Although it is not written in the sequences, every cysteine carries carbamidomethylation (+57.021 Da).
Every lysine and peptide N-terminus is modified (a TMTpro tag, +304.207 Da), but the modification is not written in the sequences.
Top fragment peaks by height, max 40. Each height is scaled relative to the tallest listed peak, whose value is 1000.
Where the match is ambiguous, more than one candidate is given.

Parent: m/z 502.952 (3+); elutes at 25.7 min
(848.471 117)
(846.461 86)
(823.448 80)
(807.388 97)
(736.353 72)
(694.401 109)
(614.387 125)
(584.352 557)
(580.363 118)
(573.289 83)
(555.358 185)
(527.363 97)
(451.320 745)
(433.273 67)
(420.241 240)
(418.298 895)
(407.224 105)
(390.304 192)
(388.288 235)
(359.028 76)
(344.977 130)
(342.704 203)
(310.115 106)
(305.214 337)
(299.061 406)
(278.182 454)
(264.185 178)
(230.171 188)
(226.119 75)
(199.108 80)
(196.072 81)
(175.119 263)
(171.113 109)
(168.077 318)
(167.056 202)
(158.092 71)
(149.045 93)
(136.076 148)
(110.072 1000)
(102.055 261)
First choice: LHEENEK (prob. 0.99)
Mods: only the fixed ones; Calculated monoisotopic mass: 1505.8335 Da; Share of listed intensity explained: 53%; Backbone bonds with an ion: 6 of 6; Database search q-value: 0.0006
Peak annotations:
- immonium E, 102.055
- immonium H, 110.072
- b2++, 278.182
- cleaved tag, 305.214
- b3++, 342.704
- a1, 390.304
- b4++, 407.224
- b1, 418.298
- y1, 451.320
- a2, 527.363
- b2, 555.358
- y2, 580.363
- y3, 694.401
- y4, 823.448

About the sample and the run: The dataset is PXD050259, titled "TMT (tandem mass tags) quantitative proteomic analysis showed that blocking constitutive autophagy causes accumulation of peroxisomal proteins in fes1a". Species sampled: Arabidopsis thaliana. Experimental condition: material: seedlings; medium: MS solid medium. Digestion: trypsin. Data were collected with HCD fragmentation on Q Exactive HF.